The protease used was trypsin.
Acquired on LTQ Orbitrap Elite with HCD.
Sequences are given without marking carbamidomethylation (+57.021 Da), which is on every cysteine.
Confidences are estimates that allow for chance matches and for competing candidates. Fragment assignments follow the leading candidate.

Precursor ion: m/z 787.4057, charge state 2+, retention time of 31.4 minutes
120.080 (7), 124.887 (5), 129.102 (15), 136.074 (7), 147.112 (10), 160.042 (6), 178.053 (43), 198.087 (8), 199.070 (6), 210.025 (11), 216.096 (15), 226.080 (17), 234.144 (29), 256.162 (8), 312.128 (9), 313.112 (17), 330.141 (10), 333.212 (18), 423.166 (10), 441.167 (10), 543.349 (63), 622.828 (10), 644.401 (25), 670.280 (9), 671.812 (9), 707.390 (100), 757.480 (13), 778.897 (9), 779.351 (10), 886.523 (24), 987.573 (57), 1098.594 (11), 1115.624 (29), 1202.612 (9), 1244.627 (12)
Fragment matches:
ion	m/z
y1 +K	147.112
y2 +S	234.144
y3 +V	333.212
y5 +PI	543.349
y6 +T	644.401
y7 +L	757.480
y8 +E	886.523
y9 +T	987.573
y10 +Q	1115.624
y1-18	129.102
y10-17	1098.594
b2-18	226.080
b3-18	313.112
b6-18	670.280
a2	216.096
prec-17^2	778.897
internal NSQ-18	312.128
internal NSQ	330.141
First choice: ENSQQTELTPIVSK (0.99)
Modified residues: none | Monoisotopic mass: 1572.7995 Da | Error: -1.7 ppm | Matched intensity: 58% | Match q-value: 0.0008 | Measured neutral mass: 1572.797 Da | Order not shown by the fragments: E1-Q4, P10-I11